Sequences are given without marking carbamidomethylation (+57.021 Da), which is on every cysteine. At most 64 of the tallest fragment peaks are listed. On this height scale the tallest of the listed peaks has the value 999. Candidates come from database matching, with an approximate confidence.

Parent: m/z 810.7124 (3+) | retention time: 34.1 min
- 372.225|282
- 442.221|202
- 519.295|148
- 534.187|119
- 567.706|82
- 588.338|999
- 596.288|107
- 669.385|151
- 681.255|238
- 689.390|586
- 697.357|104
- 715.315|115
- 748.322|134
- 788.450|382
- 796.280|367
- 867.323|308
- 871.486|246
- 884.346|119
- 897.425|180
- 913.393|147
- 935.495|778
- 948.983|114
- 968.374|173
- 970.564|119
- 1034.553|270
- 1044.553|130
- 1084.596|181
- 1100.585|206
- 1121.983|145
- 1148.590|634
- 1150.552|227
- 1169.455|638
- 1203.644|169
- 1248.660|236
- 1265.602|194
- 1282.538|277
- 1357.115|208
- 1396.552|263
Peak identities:
m/z 372.225: y3-H2O
m/z 534.187: b4
m/z 588.338: y5
m/z 681.255: b5
m/z 689.390: y6
m/z 788.450: y7
m/z 796.280: b6
m/z 867.323: b7
m/z 935.495: y8
m/z 948.983: y17^2+
m/z 968.374: b8
m/z 970.564: y9-CH4SO
m/z 1034.553: y9
m/z 1148.590: y10
m/z 1169.455: b10
m/z 1282.538: b11
m/z 1396.552: b12
Proposed peptide: (fo)-FEDNFDATSNLNVM(ox)VTPTDKK
Reliability: 90%
Elemental formula: C104H160N26O39S
Calculated mass: 2429.1057 Da
Share of listed intensity explained: 66%
Cleavages seen: 12 of 20
Taxon: Arabidopsis thaliana
Precursor neutral mass: 2429.115 Da

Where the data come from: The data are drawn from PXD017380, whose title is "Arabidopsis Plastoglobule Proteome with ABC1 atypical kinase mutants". Origin (species): Arabidopsis thaliana. Recorded for this sample: strain: Col-0; time: 2.5 weeks growth; medium: soil, 16 hour photoperiod. Proteolysis was carried out with trypsin. Instrument = Q Exactive.